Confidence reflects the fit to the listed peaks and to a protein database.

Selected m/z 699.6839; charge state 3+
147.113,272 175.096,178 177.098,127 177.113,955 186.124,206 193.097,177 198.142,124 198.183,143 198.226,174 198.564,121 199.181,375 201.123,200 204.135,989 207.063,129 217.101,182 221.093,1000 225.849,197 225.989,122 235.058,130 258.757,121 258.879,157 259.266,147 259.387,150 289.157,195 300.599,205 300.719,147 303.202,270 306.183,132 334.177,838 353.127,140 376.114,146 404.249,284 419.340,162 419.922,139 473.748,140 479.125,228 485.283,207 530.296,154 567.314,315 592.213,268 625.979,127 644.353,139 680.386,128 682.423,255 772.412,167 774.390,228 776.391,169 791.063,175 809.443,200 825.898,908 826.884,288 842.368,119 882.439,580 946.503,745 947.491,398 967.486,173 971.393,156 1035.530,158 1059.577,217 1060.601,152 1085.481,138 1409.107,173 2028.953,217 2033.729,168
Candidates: {"YGIICMEDLIHEIYTVGK": "99%"}
Chemical formula: C95H149N21O28S2
Precursor mass error: -1.1 ppm
Explained intensity: 53%
Bond coverage: 14 of 17
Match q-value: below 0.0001
Source protein: Large ribosomal subunit protein uL30 (RPL7, P18124)
Organism: Homo sapiens
Measured neutral mass: 2096.030 Da
Labelled peaks:
y1: 147.113
y2-H2O: 186.124
a2: 193.097
int(TV): 201.123
y2: 204.135
int(CM-CO): 207.063
int(IC): 217.101
b2: 221.093
int(CM): 235.058
y3: 303.202
a3: 306.183
b3: 334.177
y4: 404.249
y8 2+: 473.748
int(CMED): 479.125
y9 2+: 530.296
y5: 567.314
y11 2+: 644.353
y13 2+: 774.390
y7: 809.443
y14 2+: 825.898
y15 2+: 882.439
y8: 946.503
y17 2+: 967.486
y9: 1059.577

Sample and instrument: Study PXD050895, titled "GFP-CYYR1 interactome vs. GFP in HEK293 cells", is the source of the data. The sample derives from Homo sapiens. The protein sample was treated with trypsin for digestion. How were the spectra acquired? On Q Exactive HF-X, using HCD.